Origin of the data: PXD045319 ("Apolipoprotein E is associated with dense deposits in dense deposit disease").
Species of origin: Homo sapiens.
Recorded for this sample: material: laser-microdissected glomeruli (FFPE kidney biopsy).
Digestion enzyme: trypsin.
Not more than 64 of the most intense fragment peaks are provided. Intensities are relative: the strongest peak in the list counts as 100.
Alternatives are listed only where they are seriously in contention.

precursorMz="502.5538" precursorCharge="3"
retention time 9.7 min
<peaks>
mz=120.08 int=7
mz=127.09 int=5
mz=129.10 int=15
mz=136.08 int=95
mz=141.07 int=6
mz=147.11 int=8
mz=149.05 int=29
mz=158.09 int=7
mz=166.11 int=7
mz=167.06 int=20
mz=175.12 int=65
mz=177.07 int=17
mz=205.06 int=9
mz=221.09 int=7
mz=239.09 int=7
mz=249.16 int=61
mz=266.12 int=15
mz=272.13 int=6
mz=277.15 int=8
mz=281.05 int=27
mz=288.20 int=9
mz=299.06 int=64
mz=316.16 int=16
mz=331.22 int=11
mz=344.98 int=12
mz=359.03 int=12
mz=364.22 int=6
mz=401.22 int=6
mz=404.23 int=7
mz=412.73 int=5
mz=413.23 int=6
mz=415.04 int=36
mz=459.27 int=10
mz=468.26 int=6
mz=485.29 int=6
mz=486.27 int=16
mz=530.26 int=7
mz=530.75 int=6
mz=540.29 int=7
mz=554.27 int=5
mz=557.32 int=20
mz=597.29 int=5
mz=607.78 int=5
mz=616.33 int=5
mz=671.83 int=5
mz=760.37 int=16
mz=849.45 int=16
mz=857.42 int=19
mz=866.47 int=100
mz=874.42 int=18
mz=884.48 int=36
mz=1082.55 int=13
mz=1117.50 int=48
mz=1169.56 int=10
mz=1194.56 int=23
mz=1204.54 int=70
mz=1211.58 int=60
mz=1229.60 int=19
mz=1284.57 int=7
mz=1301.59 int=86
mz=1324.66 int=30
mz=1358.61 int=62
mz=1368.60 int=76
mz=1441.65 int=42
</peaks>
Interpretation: M[Oxidation]GPSGGEGMEPERR
Confidence: almost certain, 99%
Could also be: none close
Molecular formula: C58H96N20O23S2
Error: -0.2 ppm
Share of listed intensity explained: 30%
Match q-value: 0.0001
Taxon: Homo sapiens
Fragment annotation: {"y12": 1301.59, "y11": 1204.54, "y1": 175.12, "y13": 1358.61, "y10": 1117.50, "y4": 557.32, "y7": 874.42, "a2": 177.07, "y2": 331.22, "b2": 205.06, "y4-NH3": 540.29, "y1-NH3": 158.09, "y12-NH3": 1284.57, "y2(2+)": 166.11, "b2-CH4SO": 141.07, "y9(2+)": 530.75}